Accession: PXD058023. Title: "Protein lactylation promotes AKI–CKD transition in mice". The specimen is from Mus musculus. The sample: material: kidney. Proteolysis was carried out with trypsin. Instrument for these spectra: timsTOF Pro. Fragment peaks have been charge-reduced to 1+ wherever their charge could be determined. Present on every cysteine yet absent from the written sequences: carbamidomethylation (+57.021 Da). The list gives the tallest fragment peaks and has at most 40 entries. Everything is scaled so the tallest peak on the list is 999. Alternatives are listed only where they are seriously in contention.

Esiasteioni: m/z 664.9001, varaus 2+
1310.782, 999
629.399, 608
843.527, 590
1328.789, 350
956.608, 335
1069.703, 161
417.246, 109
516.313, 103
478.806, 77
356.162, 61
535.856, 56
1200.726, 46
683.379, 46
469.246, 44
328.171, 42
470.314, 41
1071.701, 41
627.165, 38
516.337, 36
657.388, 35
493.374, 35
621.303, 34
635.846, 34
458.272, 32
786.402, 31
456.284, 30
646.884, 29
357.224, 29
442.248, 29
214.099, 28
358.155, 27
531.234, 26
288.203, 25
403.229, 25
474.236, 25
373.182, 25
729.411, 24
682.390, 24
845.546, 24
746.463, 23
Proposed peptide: QMLLK[hydroxyisobutyryl]LVELR
P(correct): 90%
Formula: C60H109N15O16S | Matched intensity: 59% | Cleavages seen: 8 of 9 | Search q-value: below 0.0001 | Neutral mass: 1327.786 Da | Order not shown by the fragments: L9-R10
Fragment matches:
y2 +LR	288.203
y3 +E	417.246
y4 +V	516.313
y5 +L	629.399
y6 +K[hydroxyisobutyryl]	843.527
y7 +L	956.608
y7^2	478.806
y8 +L	1069.703
y9 +M	1200.726
b3-NH3	356.162
b4-NH3	469.246
b5-H2O	682.390
b5-NH3	683.379
parent	1328.789